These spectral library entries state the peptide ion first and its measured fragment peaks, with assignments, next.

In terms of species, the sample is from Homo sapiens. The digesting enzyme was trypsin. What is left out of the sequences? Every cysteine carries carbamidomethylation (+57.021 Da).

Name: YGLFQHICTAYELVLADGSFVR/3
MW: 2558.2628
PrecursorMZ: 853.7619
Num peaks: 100
234.121 4
312.154 5
328.190 4
383.628 5
406.194 6
413.206 4
421.260 7 y3+
422.263 8
435.067 4
477.230 6
481.438 4
494.234 7
509.284 7
514.603 4
515.437 4
526.465 5
538.754 4
545.766 4
548.692 4
560.766 4 b9++
565.312 30 y5+
570.969 4
574.759 4
579.860 4
584.931 4
587.784 4
595.792 4
596.281 15 b10++
597.792 4
601.237 4
627.810 6
631.320 4
634.332 4
642.790 4
650.298 4
664.824 7
677.813 8 b11++
677.832 4
678.732 4
680.341 45 y6+
681.562 4
685.794 4
690.320 4
695.340 4
717.982 4
733.365 4 y7-H2O+
742.339 27 b12++
742.372 4
742.843 34 b12++ isotope
743.419 4
743.466 5
744.839 4
751.377 100 y7+
766.881 4
768.368 4
769.347 5
785.388 9
791.880 4
793.390 4
798.884 27 b13++
799.359 7
802.417 4
819.369 4
828.724 4
848.411 25 b14++
864.459 82 y8+
864.505 6
867.464 5
891.932 4
898.445 5 y16-H2O++
904.964 6 b15++
927.599 4
945.505 5 y9-H2O+
961.454 4
963.506 7
963.531 27 y9+
963.558 4
964.518 12
1001.994 5
1011.468 5
1026.503 5 b18++
1030.033 4
1032.506 4
1041.255 5
1052.521 7
1062.194 4
1076.606 4 y10+
1077.628 5
1146.943 5
1150.500 4
1173.558 4 b10-H2O+
1191.564 9 b10+
1206.647 7
1214.377 4
1235.854 4
1306.306 5
1483.663 4 b12+
1484.692 5
1532.750 4
1596.747 5 b13+
Reliability: 0.99